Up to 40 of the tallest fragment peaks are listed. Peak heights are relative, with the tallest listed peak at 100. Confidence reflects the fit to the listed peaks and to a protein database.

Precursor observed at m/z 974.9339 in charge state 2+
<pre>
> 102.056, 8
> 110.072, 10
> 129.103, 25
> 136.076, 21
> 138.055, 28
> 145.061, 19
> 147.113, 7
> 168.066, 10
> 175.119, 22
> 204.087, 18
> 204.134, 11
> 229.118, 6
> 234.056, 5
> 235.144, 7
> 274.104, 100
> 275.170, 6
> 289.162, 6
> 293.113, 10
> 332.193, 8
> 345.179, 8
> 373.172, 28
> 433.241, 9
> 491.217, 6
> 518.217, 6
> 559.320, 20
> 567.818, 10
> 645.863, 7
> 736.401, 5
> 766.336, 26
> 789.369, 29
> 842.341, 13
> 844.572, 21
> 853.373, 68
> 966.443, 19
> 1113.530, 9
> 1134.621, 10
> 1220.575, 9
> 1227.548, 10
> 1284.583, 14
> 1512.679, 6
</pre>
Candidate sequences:
1) SGEVYEGNFISGEM(+15.99)TGAGK	confident
Elemental formula: C82H125N21O32S
Explained intensity: 62%
Observed mass: 1947.853 Da
Order not fixed by the main ion series: S1-G2, Y5-E6, G7-N8, F9-I10, G12-M14
What each peak is: 147.113 -> y1, 204.134 -> y2, 275.170 -> y3, 332.193 -> y4, 433.241 -> y5, 766.336 -> y8, 853.373 -> y9, 1113.530 -> y11, 1284.583 -> y13, 145.061 -> b2, 274.104 -> b3, 373.172 -> b4, 129.103 -> y1-H2O, 789.369 -> y9-CH4SO, 345.179 -> a4, 229.118 -> internal EV, 293.113 -> internal YE, 102.056 -> immonium E, 136.076 -> immonium Y

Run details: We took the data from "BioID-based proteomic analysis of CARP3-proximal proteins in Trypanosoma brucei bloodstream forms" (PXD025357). The sample derives from Trypanosoma brucei. Experimental condition: material: cells; time: bloodstream form. Protein digestion was performed with trypsin. The instrument in this experiment was Q Exactive. Peaks come from MaxQuant's processed lists, in which most multiply charged fragments are given as 1+.